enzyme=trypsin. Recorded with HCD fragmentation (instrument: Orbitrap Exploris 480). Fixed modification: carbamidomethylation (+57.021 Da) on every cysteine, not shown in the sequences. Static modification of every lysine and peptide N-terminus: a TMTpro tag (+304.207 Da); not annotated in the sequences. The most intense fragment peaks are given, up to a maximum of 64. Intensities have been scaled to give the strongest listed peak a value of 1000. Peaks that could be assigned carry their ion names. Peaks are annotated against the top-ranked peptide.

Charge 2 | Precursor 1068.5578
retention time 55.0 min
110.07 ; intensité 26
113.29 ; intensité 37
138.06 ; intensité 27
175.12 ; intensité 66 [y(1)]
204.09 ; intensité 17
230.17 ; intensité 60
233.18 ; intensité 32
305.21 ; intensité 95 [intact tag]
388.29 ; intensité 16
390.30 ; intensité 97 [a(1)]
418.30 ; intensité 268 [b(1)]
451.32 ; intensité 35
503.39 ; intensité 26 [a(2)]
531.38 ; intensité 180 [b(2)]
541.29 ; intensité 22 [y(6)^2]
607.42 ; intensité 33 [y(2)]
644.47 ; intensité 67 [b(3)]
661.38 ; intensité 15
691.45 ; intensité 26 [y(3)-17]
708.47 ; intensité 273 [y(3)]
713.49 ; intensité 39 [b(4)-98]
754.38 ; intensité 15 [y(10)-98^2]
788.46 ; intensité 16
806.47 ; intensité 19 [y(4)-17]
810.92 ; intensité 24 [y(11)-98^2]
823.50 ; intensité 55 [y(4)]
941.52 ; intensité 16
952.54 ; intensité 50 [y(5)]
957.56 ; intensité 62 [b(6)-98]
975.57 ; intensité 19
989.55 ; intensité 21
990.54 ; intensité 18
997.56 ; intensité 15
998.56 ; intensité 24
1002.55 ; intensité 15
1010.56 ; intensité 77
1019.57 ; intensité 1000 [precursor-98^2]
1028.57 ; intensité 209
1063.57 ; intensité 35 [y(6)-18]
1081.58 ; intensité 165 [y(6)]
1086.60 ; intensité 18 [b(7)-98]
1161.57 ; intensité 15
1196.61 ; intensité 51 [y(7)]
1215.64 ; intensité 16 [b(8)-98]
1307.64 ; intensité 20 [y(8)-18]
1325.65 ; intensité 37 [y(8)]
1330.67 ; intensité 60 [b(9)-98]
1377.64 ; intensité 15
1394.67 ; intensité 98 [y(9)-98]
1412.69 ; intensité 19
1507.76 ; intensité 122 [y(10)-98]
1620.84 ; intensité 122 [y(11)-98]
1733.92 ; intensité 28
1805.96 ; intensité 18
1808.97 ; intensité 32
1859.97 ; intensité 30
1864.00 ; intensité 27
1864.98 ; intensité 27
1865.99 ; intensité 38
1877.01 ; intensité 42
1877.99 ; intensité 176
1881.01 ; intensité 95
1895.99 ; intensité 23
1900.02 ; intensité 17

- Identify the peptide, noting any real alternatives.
  LLLS[Phospho]EDEEDTKR
Certainty: 0.99
Lower-ranked matches: none in contention

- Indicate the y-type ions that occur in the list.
  y1, y2, y3, y4, y5, y6, y7 and y8.

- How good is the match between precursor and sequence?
  The theoretical m/z is 1068.5577, which gives an error of +0.1 ppm.

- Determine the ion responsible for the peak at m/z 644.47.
  The m/z 644.47 peak is b(3), meaning the first 3 residues (LLL), charge 1+.